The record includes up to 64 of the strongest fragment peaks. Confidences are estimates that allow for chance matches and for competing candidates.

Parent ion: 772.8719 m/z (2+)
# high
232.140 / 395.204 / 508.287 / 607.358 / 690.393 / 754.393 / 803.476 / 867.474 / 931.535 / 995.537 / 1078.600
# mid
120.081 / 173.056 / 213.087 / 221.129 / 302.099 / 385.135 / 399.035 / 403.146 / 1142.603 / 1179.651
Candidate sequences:
1. N[Deamidated]GETFQLM[Oxidation]VLYGR (firm, 98%)
PTMs: deamidation on N1 and oxidation on M8; Theoretical neutral mass: 1543.7341 Da; Precursor mass error: -3.1 ppm; Intensity explained: 92%; Backbone bonds with an ion: 10 of 12; Measured neutral mass: 1543.729 Da
Identified fragments:
120.081: imm(F)
173.056: b2
232.140: y2
302.099: b3
385.135: b4-H2O
395.204: y3
403.146: b4
508.287: y4
607.358: y5
690.393: y6-CH4SO
754.393: y6
803.476: y7-CH4SO
867.474: y7
931.535: y8-CH4SO
995.537: y8
1078.600: y9-CH4SO
1142.603: y9
1179.651: y10-CH4SO

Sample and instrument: Sample origin: Rattus norvegicus. Scent marks, urine or clitoral gland extracts diluted in 25 mM ammonium bicarbonate, in-solution trypsin digestion; nanoLC C18 (50 cm) 3-40% acetonitrile gradient, Q Exactive or Q Exactive HF, DDA top-10 HCD, label-free quantification. Recorded for this sample: method: nanoLC-MS/MS, data-dependent acquisition, label-free. The digesting enzyme was trypsin.